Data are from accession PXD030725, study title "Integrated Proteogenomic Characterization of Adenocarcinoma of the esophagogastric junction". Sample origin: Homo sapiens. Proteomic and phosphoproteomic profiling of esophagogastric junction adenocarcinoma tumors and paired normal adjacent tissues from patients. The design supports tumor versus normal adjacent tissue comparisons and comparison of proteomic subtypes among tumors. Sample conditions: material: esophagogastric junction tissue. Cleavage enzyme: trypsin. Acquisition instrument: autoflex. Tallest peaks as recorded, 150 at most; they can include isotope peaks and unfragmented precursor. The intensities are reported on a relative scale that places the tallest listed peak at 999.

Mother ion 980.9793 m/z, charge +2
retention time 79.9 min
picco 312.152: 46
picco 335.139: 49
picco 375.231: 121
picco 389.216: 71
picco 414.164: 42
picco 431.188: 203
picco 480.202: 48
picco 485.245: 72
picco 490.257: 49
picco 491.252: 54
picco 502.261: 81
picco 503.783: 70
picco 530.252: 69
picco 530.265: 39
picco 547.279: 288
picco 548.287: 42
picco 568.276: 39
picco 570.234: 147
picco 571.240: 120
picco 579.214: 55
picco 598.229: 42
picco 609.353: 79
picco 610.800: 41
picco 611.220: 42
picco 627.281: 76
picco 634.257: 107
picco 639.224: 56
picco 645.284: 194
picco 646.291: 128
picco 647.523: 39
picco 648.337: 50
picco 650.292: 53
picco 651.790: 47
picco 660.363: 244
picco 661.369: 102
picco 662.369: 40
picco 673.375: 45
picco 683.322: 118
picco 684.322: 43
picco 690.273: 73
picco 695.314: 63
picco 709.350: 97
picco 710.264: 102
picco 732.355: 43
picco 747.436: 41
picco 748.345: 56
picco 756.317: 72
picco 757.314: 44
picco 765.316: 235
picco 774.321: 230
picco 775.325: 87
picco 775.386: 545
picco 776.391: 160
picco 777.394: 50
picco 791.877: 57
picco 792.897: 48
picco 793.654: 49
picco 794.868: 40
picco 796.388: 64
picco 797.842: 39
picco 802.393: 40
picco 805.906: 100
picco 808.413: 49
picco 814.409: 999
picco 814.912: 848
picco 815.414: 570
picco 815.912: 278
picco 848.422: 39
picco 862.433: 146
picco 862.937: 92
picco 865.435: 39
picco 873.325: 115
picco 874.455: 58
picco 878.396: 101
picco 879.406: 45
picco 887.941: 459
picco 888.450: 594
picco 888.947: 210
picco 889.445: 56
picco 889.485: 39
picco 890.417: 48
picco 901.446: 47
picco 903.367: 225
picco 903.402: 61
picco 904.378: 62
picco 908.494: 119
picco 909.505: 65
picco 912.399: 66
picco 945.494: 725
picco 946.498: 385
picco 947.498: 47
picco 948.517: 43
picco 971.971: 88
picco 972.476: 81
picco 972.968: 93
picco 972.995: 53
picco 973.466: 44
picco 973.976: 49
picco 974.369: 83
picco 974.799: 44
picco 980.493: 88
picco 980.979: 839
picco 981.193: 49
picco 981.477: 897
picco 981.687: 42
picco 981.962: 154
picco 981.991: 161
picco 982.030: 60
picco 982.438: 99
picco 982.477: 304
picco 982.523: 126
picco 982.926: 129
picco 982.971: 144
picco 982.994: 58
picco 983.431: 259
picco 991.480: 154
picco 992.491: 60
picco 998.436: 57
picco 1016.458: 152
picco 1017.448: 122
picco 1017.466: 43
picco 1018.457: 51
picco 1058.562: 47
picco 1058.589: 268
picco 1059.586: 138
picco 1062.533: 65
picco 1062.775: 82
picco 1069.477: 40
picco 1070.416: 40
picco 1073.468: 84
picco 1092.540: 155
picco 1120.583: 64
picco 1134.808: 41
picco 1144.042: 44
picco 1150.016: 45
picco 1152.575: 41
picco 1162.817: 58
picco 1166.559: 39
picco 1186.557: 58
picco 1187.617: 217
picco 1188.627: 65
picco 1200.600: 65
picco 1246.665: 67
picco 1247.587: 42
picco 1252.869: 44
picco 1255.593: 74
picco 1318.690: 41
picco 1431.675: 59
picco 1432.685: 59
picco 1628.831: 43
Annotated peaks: 375.231 is y(3) +LSR, 490.257 is y(4) +D, 547.279 is y(5) +G, 660.363 is y(6) +L, 775.386 is y(7) +D, 945.494 is y(9) +GL, 1058.589 is y(10) +L, 1187.617 is y(11) +E, 1431.675 is y(13) +DE, 814.409 is y(15)^2 +PV, 887.941 is y(16)^2 +F, 431.188 is b(4), 530.265 is b(5) +V, 645.284 is b(6) +D, 774.321 is b(7) +E, 903.367 is b(8) +E, 1016.458 is b(9) +L, 1073.468 is b(10) +G, 1186.557 is b(11) +L, 530.252 is y(5)-NH3, 805.906 is y(15)-NH3^2, 627.281 is b(6)-H2O, 756.317 is b(7)-H2O, 998.436 is b(9)-H2O, 502.261 is a(5), 971.971 is parent-H2O^2, 980.979 is parent^2, 312.152 is internal-PVD, 570.234 is internal-PVDEE, 683.322 is internal-PVDEEL, 548.287 is y(5) isotope, 646.291 is b(6) isotope, 661.369 is y(6) isotope, 662.369 is y(6) 2nd isotope, 684.322 is internal-PVDEEL isotope, 757.314 is b(7)-H2O isotope, 775.325 is b(7) isotope, 776.391 is y(7) isotope, 777.394 is y(7) 2nd isotope, 814.912 is y(15)^2 isotope, 815.414 is y(15)^2 2nd isotope, 815.912 is y(15)^2 3rd isotope, 888.450 is y(16)^2 isotope, 888.947 is y(16)^2 2nd isotope, 889.445 is y(16)^2 3rd isotope, 904.378 is b(8) isotope, 946.498 is y(9) isotope, 947.498 is y(9) 2nd isotope, 972.476 is parent-H2O^2 isotope, 981.477 is parent^2 isotope, 1017.466 is b(9) isotope, 1059.586 is y(10) isotope, 1188.627 is y(11) isotope, 1432.685 is y(13) isotope
Peptide matches:
1. ADFPVDEELGLDLGDLSR (confident, 99%)
Modified residues: none | Chemical formula: C85H133N21O32 | Precursor mass error: +0.8 ppm | Protein: Protein disulfide-isomerase A2 (PDIA2, Q13087) | Position in protein: 232-249 | Taxon: Homo sapiens | Observed mass: 1959.944 Da